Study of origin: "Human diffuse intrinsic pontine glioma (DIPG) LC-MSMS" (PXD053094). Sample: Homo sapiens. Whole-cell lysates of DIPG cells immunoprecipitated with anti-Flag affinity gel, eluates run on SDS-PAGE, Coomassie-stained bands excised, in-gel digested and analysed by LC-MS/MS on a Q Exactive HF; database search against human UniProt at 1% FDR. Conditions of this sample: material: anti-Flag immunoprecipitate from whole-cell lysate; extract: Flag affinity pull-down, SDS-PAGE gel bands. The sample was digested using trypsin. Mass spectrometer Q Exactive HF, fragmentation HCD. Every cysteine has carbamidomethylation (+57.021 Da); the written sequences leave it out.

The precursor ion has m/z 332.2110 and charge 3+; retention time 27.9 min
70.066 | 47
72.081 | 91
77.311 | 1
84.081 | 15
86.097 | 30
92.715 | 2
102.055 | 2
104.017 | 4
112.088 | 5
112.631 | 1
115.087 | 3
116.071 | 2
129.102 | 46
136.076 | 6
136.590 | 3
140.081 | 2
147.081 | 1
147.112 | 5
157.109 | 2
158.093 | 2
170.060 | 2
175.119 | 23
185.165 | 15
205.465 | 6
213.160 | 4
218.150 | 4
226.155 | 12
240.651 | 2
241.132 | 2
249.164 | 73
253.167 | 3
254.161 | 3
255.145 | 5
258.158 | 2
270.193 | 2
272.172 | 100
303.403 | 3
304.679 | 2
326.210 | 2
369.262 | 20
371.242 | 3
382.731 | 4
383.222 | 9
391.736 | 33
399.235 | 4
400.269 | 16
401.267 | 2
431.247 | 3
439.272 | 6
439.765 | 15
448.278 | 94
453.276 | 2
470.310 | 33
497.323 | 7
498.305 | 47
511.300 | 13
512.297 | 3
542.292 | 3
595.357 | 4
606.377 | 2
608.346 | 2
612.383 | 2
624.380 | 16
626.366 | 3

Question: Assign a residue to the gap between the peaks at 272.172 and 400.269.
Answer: They sit 128.097 apart, and that matches lysine (K) (residue mass 128.095).

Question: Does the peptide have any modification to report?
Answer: No.

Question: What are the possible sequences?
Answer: VIREPKPR [confident, 99%]

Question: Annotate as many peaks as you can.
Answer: 272.17 (y2); 448.28 (y7^2); 72.08 (immonium V); 249.16 (y4^2); 498.31 (b4); 70.07 (immonium P); 470.31 (a4); 391.74 (y6^2); 86.10 (immonium L/I); 175.12 (y1); 369.26 (b3); 400.27 (y3); 439.77 (y7-NH3^2); 84.08 (immonium K-NH3); 185.17 (a2); 511.30 (internal REPK); 226.16 (internal PK); 383.22 (y6-NH3^2); 497.32 (y4); 439.27 (y7-H2O^2); 112.09 (immonium R-NH3); 255.15 (y2-NH3); 399.24 (internal IRE); 595.36 (b5); 382.73 (y6-H2O^2); 213.16 (b2); 626.37 (y5); 254.16 (y2-H2O); 136.59 (y2^2); 157.11 (y1-H2O); 326.21 (precursor-H2O^3); 240.65 (b4-H2O^2); 270.19 (internal IR); 608.35 (y5-H2O); 158.09 (y1-NH3); 304.68 (y5-H2O^2); 102.06 (immonium E)